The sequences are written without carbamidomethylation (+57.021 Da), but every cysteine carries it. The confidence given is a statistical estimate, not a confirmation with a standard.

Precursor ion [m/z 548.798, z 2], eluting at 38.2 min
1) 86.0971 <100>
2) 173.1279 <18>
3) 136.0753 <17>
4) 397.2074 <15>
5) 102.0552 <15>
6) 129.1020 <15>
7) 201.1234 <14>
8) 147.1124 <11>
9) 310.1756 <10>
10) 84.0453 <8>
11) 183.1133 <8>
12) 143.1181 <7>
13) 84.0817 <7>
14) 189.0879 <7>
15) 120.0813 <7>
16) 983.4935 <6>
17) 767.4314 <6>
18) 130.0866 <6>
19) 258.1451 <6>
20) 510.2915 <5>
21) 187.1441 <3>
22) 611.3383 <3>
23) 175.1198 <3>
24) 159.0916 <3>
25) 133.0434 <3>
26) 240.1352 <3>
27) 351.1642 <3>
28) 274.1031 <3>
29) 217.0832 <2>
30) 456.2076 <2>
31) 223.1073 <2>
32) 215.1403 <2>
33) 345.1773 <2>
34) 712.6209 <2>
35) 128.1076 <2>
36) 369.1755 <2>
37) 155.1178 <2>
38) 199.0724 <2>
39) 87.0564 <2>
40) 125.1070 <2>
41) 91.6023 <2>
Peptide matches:
1) LSEGVTISYK | 99%
Modifications: none
Explained intensity: 87%
Backbone bonds with an ion: 8 of 9
Measured neutral mass: 1095.581 Da
Order not shown by the fragments: G4-V5
Assigned peaks: {"86.10": "imm. L/I", "173.13": "a2", "136.08": "imm. Y", "397.21": "y3", "102.06": "imm. E", "129.10": "y1-H2O", "201.12": "b2", "147.11": "y1", "310.18": "y2", "84.05": "imm. E-H2O", "183.11": "b2-H2O", "84.08": "imm. K-NH3", "189.09": "internal SE-CO", "983.49": "y9", "767.43": "y7", "130.09": "y1-NH3", "258.15": "internal GVT", "510.29": "y4", "187.14": "internal TI-CO", "611.34": "y5", "240.14": "internal GVT-H2O", "274.10": "internal SEG", "217.08": "internal SE", "215.14": "internal TI", "369.18": "b4-H2O", "199.07": "internal SE-H2O"}

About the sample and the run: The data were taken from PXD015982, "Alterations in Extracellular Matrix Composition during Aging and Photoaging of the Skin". Sample: Homo sapiens. Sample conditions: material: skin, forearm (sun-exposed); extract: cellular fraction (NaCl/CHAPS). Enzyme: trypsin. Acquired on LTQ Orbitrap Velos.